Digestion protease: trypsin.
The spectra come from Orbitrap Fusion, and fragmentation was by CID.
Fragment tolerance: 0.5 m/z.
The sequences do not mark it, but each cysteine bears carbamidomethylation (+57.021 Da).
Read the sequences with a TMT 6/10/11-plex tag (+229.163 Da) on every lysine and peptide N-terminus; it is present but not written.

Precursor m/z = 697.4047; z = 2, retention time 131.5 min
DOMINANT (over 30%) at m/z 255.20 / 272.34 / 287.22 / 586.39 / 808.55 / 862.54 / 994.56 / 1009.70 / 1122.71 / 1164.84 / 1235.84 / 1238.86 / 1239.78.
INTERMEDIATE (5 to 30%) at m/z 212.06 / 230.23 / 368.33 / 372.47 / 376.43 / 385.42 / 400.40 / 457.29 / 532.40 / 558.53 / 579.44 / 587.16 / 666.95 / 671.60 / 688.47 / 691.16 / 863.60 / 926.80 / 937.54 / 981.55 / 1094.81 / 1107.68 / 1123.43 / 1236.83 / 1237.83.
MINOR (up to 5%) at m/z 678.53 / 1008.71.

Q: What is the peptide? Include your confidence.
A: GLGELYFLPR [0.99]

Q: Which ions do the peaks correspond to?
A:
  255.20 y2-NH3+
  272.34 y2+
  287.22 b1+
  368.33 y3-NH3+
  372.47 a2+
  385.42 y3+
  400.40 b2+
  457.29 b3+
  532.40 y4+
  558.53 a4+
  586.39 b4+
  678.53 y5-NH3+
  688.47 precursor-H2O++
  808.55 y6+
  862.54 b6+
  863.60 b6+ isotope
  937.54 y7+
  981.55 a7+
  994.56 y8+
  1009.70 b7+
  1094.81 a8+
  1107.68 y9+
  1122.71 b8+

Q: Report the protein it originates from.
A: Methionine--tRNA ligase, mitochondrial (Mars2, Q499X9), residues 540 to 549.

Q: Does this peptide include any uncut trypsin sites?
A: Count: 0.